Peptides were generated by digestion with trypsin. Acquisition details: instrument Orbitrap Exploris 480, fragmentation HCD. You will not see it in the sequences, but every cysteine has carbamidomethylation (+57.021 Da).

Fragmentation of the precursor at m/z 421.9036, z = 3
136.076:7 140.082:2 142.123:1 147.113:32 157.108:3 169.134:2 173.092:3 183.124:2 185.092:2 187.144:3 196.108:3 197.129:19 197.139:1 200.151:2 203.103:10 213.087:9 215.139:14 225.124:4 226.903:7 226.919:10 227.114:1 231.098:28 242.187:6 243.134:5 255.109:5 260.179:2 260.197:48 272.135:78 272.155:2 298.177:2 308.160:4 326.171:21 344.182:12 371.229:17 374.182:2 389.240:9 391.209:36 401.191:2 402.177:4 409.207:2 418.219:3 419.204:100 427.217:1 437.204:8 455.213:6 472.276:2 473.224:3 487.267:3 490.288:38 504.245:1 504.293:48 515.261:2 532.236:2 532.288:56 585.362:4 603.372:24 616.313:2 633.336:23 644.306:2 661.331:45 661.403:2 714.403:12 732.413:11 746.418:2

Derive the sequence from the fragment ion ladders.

Precursor m/z 421.9036, charge 3+, neutral mass 1262.689 Da.

Beginning at water plus a proton (19.018), read the y ions from the C-terminus:
y1 147.113: +128.095 = K
y2 260.197: +113.084 = L/I
y3 389.240: +129.043 = E
y4 490.288: +101.048 = T
y5 603.372: +113.084 = L/I
y6 732.413: +129.041 = E
Final y -> MH+: 531.28 = an unread stretch

Series: b; read from: N-terminus; start: a proton (1.007):
b2 272.135: +271.128 = possibly D + R (order not shown)
b3 419.204: +147.069 = F
b4 532.288: +113.084 = L/I
b5 661.331: +129.043 = E

Together the steps give <gap 271.128>FLELTELK, with each open stretch written as its mass. L is written for L/I.

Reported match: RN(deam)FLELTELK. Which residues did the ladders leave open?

The gap of 271.128 is RN(deam), calculated 271.128.
The whole peptide comes to 1262.687 Da, against 1262.689 measured.

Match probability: 99%
Annotated peaks:
147.113 → y1+
260.197 → y2+
389.240 → y3+
490.288 → y4+
603.372 → y5+
732.413 → y6+
272.135 → b2+
419.204 → b3+
532.288 → b4+
661.331 → b5+
242.187 → y2-H2O+
371.229 → y3-H2O+
472.276 → y4-H2O+
585.362 → y5-H2O+
714.403 → y6-H2O+
255.109 → b2-NH3+
401.191 → b3-H2O+
402.177 → b3-NH3+
515.261 → b4-NH3+
644.306 → b5-NH3+
391.209 → a3+
504.293 → a4+
633.336 → a5+
187.144 → internal LT-CO
197.129 → internal LT-H2O
203.103 → internal TE-CO
213.087 → internal TE-H2O
215.139 → internal LT
225.124 → internal LE-H2O
231.098 → internal TE
243.134 → internal LE
326.171 → internal ELT-H2O
344.182 → internal ELT
473.224 → internal ELTE